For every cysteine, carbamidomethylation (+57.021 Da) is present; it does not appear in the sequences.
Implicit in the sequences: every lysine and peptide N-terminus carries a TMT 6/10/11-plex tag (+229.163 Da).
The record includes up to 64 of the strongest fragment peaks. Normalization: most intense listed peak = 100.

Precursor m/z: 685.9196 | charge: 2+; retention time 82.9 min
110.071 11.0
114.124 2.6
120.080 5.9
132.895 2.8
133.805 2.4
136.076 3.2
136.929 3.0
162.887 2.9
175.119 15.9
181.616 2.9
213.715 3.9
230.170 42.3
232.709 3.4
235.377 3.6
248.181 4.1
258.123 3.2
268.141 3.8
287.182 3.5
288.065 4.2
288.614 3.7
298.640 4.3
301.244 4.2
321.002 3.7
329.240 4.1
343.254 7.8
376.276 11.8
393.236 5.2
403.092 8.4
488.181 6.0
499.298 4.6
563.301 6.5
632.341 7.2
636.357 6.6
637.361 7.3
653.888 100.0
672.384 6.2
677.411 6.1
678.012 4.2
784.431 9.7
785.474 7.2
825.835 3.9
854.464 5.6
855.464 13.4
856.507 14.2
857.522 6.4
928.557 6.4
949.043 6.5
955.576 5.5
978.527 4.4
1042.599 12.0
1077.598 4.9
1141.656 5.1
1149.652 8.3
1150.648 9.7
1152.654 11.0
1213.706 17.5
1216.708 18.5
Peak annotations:
175.119  y1
230.170  intact tag
301.244  a1
329.240  b1
672.384  b5
677.411  p-NH3++
785.474  b6
856.507  b7
857.522  y8
928.557  y9
955.576  b8
1042.599  y10
Interpretation: VNAGTLAVLQR
Confidence in the match: 0.99
Could also be: n/a
Theoretical neutral mass: 1369.8244 Da
Error: +0.2 ppm
Matched intensity: 26%
Species: Felis catus

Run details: The sample was sourced from Felis catus. The sample: material: kidney medulla. Peptides were generated by digestion with trypsin. Which instrument? Orbitrap Fusion Lumos.